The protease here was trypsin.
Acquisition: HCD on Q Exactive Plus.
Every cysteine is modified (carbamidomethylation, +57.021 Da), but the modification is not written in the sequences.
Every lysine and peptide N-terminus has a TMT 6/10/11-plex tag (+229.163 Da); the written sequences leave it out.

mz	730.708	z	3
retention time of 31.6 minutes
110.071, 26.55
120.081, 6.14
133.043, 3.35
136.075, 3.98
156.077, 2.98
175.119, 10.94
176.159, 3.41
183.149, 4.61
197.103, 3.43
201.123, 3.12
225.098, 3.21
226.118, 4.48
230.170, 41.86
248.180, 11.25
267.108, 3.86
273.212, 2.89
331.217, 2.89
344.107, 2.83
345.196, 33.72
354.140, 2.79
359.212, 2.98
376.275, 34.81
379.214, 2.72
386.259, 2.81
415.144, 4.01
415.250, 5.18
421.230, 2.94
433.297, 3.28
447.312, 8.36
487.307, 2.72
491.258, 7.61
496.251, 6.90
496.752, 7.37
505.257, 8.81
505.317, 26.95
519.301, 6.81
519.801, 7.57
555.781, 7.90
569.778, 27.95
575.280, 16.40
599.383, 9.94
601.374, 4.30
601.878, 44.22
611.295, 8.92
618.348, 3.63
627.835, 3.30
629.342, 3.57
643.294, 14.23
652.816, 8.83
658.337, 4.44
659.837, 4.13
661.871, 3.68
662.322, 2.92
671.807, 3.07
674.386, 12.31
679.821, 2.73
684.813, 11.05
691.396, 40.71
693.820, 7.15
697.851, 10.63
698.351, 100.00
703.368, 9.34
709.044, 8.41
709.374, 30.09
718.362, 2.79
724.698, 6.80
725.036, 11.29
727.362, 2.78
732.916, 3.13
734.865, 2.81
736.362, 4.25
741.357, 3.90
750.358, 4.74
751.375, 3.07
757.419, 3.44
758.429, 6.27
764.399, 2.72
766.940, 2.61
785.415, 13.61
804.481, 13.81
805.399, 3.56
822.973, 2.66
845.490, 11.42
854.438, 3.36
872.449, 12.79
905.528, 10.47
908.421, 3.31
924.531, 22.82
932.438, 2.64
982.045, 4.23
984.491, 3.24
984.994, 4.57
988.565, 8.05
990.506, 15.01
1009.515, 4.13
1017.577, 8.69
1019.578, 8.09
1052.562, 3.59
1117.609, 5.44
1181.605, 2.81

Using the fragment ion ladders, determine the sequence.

Neutral mass 2189.102 Da (precursor m/z 730.708, 3+).

y ions in order from the C-terminus, measured from water plus a proton (19.018):
y1 376.275: +357.257 = K(+229.16)
y2 505.317: +129.042 = E
y3 691.396: +186.079 = W
y4 804.481: +113.085 = L/I
y5 905.528: +101.047 = T
y6 1052.562: +147.034 = M(+15.99)
y7 1181.605: +129.043 = E
MH+ exceeds the last y ion by 1008.50, corresponding to a gap of unknown composition

Starting from a proton (1.007), the b series reads from the N-terminus:
b2 415.250: +414.243 = a gap that fits A + N, or G + Q, after taking off the terminal +229.16 (order open)
b3 575.280: +160.030 = C(+57.02)
b5 785.415: +210.135 = a gap that fits L/I + P (order open)
b6 872.449: +87.034 = S
b7 1009.515: +137.066 = H

Partial sequence: [414.243 Da]C[210.135 Da]SHEM(+15.99)TLWEK. L stands for leucine or isoleucine, which have the same mass.

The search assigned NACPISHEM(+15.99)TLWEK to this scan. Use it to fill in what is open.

(+229.16)-NA accounts for the 414.243 gap (calc. 414.243).
PI accounts for the 210.135 gap (calc. 210.137).
Its calculated mass is 2189.101 Da, and the precursor gives 2189.102.

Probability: 0.99
Ion assignments: 110.071 -> H immonium | 133.043 -> C(cam) immonium | 230.170 -> cleaved tag | 354.140 -> SHE internal | 376.275 -> y1 | 415.250 -> b2 | 487.307 -> y2-H2O | 496.251 -> b7-H2O^2 | 496.752 -> b7-H2O^2 M+1 | 505.257 -> b7^2 | 505.317 -> y2 | 569.778 -> b8^2 | 575.280 -> b3 | 627.835 -> y8-CH4SO^2 | 643.294 -> b9^2 | 659.837 -> y8^2 | 684.813 -> b10-H2O^2 | 691.396 -> y3 | 693.820 -> b10^2 | 709.374 -> p-CH4SO^3 | 724.698 -> p-H2O^3 | 725.036 -> p-NH3^3 | 741.357 -> b11-H2O^2 | 750.358 -> b11^2 | 751.375 -> y10-NH3^2 | 757.419 -> a5 | 785.415 -> b5 | 804.481 -> y4 | 854.438 -> b6-H2O | 872.449 -> b6 | 905.528 -> y5 | 988.565 -> y6-CH4SO | 1009.515 -> b7 | 1052.562 -> y6 | 1117.609 -> y7-CH4SO | 1181.605 -> y7